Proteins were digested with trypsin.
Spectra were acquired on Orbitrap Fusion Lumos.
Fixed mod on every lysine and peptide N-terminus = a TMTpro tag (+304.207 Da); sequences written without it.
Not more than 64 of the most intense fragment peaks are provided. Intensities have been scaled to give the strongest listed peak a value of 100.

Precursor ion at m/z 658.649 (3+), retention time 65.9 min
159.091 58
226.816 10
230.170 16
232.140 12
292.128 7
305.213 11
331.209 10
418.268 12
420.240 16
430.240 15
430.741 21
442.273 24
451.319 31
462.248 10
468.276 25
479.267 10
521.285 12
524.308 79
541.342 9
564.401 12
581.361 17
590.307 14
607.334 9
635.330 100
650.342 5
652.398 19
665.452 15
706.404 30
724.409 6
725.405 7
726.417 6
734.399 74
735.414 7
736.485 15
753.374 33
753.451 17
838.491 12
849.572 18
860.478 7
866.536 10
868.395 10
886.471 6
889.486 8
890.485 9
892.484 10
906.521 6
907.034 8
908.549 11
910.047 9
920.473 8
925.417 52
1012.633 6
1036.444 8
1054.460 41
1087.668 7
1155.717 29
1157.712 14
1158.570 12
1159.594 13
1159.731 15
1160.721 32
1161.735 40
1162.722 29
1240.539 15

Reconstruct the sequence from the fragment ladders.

The 3+ precursor ion, m/z 658.649, has neutral mass 1972.925 Da.

We read the y series from the C-terminus, starting from water plus a proton (19.018):
y2 232.140: +213.122 = possibly G + R, or N + V
y3 331.209: +99.069 = V
y4 462.248: +131.039 = M
y5 590.307: +128.059 = Q
y6 753.374: +163.067 = Y
y7 868.395: +115.021 = D
y8 925.417: +57.022 = G
y9 1054.460: +129.043 = E
y10 1240.539: +186.079 = W
Gap between the last y ion and the whole peptide (MH+): 733.39 = an open gap

b series, N-terminal residue first, counted from a proton (1.007):
b1 420.240: +419.233 = D with the terminal +304.21
b2 521.285: +101.045 = T
b3 635.330: +114.045 = N
b4 734.399: +99.069 = V
b5 920.473: +186.074 = W

Result: DTNVWEGDYQMV[213.122 Da], incomplete where a mass is shown.

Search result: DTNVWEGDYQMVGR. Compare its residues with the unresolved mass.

The gap of 213.122 is GR, calculated 213.123.
Its calculated mass is 1972.927 Da, and the precursor gives 1972.925.

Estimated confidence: confident, 99%
Labelled peaks: 232.140 y2; 331.209 y3; 462.248 y4; 590.307 y5; 753.374 y6; 868.395 y7; 925.417 y8; 1054.460 y9; 1240.539 y10; 420.240 b1; 521.285 b2; 635.330 b3; 734.399 b4; 920.473 b5; 1036.444 y9-H2O; 607.334 a3; 706.404 a4; 892.484 a5; 159.091 imm(W); 305.213 intact tag